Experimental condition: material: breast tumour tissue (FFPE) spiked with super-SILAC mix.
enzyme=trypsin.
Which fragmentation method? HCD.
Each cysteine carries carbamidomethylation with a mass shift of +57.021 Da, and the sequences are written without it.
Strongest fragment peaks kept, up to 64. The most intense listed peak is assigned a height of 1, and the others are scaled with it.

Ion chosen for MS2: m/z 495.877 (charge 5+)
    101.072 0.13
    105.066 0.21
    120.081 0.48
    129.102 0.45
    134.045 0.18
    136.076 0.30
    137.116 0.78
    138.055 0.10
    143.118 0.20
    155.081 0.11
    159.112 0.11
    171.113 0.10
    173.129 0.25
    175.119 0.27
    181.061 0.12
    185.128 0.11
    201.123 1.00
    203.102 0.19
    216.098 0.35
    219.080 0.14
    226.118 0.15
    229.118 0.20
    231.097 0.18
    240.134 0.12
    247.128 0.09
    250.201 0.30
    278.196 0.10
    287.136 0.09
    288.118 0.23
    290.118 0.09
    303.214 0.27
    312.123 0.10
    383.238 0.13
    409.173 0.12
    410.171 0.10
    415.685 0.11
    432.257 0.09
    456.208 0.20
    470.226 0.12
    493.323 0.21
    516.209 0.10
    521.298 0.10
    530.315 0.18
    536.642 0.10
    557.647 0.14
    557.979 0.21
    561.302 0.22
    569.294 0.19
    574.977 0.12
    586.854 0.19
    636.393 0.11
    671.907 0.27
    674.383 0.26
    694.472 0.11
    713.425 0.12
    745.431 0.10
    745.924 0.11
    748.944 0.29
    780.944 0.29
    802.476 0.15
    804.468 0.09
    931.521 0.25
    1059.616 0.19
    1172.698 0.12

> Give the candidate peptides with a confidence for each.
1) TEGLSVLSQAM(ox)AVIKEKIEEKR (confident)

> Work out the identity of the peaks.
780.944 is y13²⁺, 748.944 is y13-CH4SO²⁺, 671.907 is y11²⁺, 175.119 is y1, 303.214 is y2, 674.383 is y5, 931.521 is y7, 288.118 is b3, 561.302 is y4, 1059.616 is y8, 569.294 is b6-H2O, 203.102 is a2, 586.854 is y9²⁺, 530.315 is y8²⁺, 231.097 is b2, 802.476 is y6, 101.072 is Q immonium, 713.425 is y12-CH4SO²⁺, 1172.698 is y9, 470.226 is b5-H2O, 636.393 is y10²⁺, 745.431 is y12²⁺, 432.257 is y3, 290.118 is internal AM(ox)A, 287.136 is internal SQA

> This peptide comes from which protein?
Eukaryotic translation initiation factor 2 subunit 1 (EIF2S1, P05198), residues 245 to 266.

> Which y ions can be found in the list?
y1, y2, y3, y4, y5, y6, y7, y8, y9, y10, y11, y12 and y13.

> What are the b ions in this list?
b2 and b3.

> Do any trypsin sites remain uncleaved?
Missed cleavages: 3; C-terminal to K15, K17 and K21.